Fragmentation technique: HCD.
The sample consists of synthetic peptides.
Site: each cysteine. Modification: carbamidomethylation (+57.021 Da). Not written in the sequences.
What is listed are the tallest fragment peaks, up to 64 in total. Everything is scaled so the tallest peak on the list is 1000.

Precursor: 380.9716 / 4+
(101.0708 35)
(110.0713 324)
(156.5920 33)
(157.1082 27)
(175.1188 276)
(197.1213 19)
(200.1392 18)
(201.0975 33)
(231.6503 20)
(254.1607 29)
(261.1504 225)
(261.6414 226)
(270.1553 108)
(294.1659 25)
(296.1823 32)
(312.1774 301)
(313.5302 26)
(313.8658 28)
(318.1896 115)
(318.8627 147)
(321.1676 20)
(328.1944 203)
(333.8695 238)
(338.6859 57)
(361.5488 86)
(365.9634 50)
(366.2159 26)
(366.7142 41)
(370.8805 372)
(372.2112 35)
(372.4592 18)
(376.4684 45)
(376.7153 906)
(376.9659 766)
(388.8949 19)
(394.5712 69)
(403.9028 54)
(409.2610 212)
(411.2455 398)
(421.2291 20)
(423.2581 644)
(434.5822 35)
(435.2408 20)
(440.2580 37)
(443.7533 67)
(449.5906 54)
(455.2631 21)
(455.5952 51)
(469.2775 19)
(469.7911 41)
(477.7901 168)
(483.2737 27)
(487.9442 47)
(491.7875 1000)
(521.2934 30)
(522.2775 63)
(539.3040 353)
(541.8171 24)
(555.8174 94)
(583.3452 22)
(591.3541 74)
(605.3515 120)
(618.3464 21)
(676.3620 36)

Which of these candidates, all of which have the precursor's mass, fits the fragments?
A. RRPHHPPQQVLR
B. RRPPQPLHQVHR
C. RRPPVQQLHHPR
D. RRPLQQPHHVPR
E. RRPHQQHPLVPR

It's B: RRPPQPLHQVHR.

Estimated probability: 0.99
Assigned peaks:
mz,ion
101.0708,imm Q
110.0713,imm H
156.5920,y2++
157.1082,b2++
175.1188,y1+
197.1213,b3-NH3++
254.1607,b4++
261.6414,y4-NH3++
270.1553,y4++
294.1659,y2-H2O+
296.1823,b2-NH3+
312.1774,y2+
318.1896,b5++
328.1944,b8+++
338.6859,y5++
366.7142,b6++
370.8805,b9+++
376.4684,precursor-H2O++++
376.7153,precursor-NH3++++
376.9659,precursor-NH3++++ 13C
403.9028,b10+++
411.2455,y3+
423.2581,b7++
435.2408,y7-NH3++
443.7533,y7++
449.5906,b11+++
455.5952,y11+++
483.2737,b8-NH3++
491.7875,b8++
521.2934,y4-H2O+
522.2775,y4-NH3+
539.3040,y4+
555.8174,b9++
605.3515,b10++
618.3464,b5-NH3+
676.3620,y5+